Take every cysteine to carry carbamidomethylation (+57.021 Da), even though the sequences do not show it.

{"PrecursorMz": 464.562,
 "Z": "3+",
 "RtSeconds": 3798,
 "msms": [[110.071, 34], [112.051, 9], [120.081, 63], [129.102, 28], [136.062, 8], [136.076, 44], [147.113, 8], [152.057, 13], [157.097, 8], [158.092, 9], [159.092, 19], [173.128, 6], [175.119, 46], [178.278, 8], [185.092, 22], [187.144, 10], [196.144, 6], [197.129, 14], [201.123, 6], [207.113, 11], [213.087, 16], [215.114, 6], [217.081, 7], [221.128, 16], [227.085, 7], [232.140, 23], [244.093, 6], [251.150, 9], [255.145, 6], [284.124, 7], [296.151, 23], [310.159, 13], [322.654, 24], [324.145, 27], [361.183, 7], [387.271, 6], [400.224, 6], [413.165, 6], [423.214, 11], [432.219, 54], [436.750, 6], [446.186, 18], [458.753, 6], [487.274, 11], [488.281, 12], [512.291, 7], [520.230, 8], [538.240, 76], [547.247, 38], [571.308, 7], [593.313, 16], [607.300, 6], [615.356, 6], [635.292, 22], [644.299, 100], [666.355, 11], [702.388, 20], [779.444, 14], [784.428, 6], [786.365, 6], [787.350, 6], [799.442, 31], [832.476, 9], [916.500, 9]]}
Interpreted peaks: 175.119 = y1 +R, 232.140 = y2 +G, 361.183 = y3 +E, 432.219 = y4 +A, 547.247 = y5 +D, 644.299 = y6 +P, 322.654 = y6(2+), 324.145 = b2 +HW, 423.214 = b3 +V, 538.240 = b4 +D, 635.292 = b5 +P, 158.092 = y1-NH3, 215.114 = y2-NH3, 520.230 = b4-H2O, 296.151 = a2, 607.300 = a5, 185.092 = int(DP-CO), 213.087 = int(DP), 284.124 = int(PDA), 413.165 = int(PDAE), 110.071 = imm(H), 159.092 = imm(W)
Interpretation: HWVDPLPDAEGR
Confidence: 99%
Mods: none | Theoretical neutral mass: 1390.6630 Da

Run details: Origin (species): Mus musculus. The proteins were cleaved with trypsin. Instrument and fragmentation method: LTQ Orbitrap, HCD.